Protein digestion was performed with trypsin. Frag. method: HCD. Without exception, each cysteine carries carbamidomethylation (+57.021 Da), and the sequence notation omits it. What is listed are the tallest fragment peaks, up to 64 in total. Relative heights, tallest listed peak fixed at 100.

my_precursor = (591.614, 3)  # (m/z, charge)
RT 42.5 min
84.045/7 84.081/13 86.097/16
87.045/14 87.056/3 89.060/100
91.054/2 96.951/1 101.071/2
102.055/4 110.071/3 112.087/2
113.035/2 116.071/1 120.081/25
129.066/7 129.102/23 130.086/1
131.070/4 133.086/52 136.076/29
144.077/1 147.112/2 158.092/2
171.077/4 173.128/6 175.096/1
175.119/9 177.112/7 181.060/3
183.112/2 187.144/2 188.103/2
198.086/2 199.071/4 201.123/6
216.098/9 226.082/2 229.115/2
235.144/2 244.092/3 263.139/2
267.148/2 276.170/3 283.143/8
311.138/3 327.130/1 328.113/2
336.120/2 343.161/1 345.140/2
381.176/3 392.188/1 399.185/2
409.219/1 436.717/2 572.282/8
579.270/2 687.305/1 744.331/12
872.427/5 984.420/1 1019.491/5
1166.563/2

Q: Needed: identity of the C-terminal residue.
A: Arginine [R].

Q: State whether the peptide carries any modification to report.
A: Negative.

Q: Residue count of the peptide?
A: 14 residues.

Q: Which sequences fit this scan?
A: TNEVYFFKGDYYAR
Posterior probability: 99%
Next best: none in contention

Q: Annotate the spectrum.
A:
* 175.12 = y1
* 409.22 = y3
* 572.28 = y4
* 687.31 = y5
* 744.33 = y6
* 872.43 = y7
* 436.72 = y7(2+)
* 1019.49 = y8
* 1166.56 = y9
* 216.10 = b2
* 345.14 = b3
* 158.09 = y1-17
* 198.09 = b2-18
* 199.07 = b2-17
* 327.13 = b3-18
* 328.11 = b3-17
* 188.10 = a2
* 336.12 = int GDY
* 343.16 = int NEV
* 84.05 = E-18 immonium
* 84.08 = K-17 immonium
* 87.06 = N immonium
* 102.06 = E immonium
* 112.09 = R-17 immonium
* 120.08 = F immonium
* 136.08 = Y immonium

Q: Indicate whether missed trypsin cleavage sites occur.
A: 1, on the C-terminal side of K8.

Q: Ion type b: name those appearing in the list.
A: b2 and b3.

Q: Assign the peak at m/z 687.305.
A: The signal at m/z 687.305 corresponds to y5, namely the last 5 residues (DYYAR), charge 1+.